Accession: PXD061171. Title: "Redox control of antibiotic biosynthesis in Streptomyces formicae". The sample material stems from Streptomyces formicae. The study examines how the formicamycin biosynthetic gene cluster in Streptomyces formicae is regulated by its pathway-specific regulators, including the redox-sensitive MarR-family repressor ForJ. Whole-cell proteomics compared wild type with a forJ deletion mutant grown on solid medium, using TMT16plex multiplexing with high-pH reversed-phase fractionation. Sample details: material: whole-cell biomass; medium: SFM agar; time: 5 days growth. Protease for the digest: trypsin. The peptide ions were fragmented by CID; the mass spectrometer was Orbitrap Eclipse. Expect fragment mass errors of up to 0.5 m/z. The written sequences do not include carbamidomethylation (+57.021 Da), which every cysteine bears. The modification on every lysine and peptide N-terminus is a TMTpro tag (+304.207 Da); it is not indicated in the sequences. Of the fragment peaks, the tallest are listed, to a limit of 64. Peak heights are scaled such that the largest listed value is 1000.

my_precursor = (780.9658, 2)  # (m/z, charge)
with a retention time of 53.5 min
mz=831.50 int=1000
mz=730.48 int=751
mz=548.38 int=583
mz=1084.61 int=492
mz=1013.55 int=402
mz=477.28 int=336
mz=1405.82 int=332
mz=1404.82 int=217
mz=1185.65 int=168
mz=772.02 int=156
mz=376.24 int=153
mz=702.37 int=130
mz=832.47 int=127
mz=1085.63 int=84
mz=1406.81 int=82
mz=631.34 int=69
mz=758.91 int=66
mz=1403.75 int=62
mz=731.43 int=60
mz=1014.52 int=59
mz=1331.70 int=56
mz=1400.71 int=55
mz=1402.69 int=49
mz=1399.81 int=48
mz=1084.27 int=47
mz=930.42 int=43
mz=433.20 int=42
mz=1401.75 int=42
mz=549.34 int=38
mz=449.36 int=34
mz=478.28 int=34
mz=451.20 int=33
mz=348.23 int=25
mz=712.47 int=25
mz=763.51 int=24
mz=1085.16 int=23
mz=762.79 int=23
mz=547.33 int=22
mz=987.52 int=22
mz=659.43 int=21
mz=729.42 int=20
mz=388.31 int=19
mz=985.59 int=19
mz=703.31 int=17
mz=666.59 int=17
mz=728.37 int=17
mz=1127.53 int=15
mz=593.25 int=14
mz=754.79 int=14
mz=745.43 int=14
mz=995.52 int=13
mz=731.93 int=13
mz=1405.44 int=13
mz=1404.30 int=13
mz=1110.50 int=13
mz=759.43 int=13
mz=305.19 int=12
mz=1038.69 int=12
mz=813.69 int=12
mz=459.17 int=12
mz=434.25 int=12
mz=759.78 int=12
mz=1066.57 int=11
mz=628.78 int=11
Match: ATPGVPGEPK (0.99)
Intensity explained: 76% | Backbone bonds with an ion: 7 of 9 | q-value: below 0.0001 | Precursor neutral mass: 1559.917 Da
Annotation:
y5 831.50
b5 730.48
y2 548.38
y8 1084.61
b8 1013.55
b2 477.28
y9 1185.65
prec-H2O++ 772.02
b1 376.24
a5 702.37
y5 13C 832.47
b4 631.34
b5 13C 731.43
b8 13C 1014.52
y6 930.42
y1-H2O 433.20
y2 13C 549.34
a2 449.36
b2 13C 478.28
y1 451.20
a1 348.23
b5-H2O 712.47
y7 987.52
y3-H2O 659.43
b8-H2O 995.52